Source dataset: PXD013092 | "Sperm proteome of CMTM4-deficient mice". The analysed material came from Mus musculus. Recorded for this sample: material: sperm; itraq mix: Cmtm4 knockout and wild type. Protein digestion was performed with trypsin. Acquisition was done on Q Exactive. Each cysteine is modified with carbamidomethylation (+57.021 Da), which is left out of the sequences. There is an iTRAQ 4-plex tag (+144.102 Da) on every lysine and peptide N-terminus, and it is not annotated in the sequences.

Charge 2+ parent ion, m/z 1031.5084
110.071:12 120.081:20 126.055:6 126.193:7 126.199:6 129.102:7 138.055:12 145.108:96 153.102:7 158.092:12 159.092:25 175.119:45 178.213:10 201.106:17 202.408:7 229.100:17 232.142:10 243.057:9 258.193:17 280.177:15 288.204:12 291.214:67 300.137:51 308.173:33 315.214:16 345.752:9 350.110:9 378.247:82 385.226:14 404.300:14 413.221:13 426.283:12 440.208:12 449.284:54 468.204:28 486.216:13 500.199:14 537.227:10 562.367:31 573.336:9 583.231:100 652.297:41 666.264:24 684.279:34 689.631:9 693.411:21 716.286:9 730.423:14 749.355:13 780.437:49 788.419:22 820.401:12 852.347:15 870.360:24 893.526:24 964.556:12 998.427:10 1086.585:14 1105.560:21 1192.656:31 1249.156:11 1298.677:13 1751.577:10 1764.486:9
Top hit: YCN(deam)TWPMAISMLASK
Reliability: 0.99
Mods: deamidation on N3
Explained intensity: 63%
Backbone bonds with an ion: 13 of 14
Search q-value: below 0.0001
Source protein: Sorbitol dehydrogenase (Sord, Q64442)
Location: 300-314
Protein's organism: Mus musculus
Peak labels: 145.108 tag ion, 159.092 immonium W, 201.106 internal PM-CO, 229.100 internal PM, 280.177 a1, 291.214 y1, 300.137 internal PMA, 308.173 b1, 378.247 y2, 413.221 internal PMAI, 440.208 a2, 449.284 y3, 468.204 b2, 486.216 internal WPMA, 562.367 y4, 583.231 b3, 666.264 b4-H2O, 684.279 b4, 693.411 y5, 780.437 y6, 852.347 b5-H2O, 870.360 b5, 893.526 y7, 964.556 y8, 1192.656 y10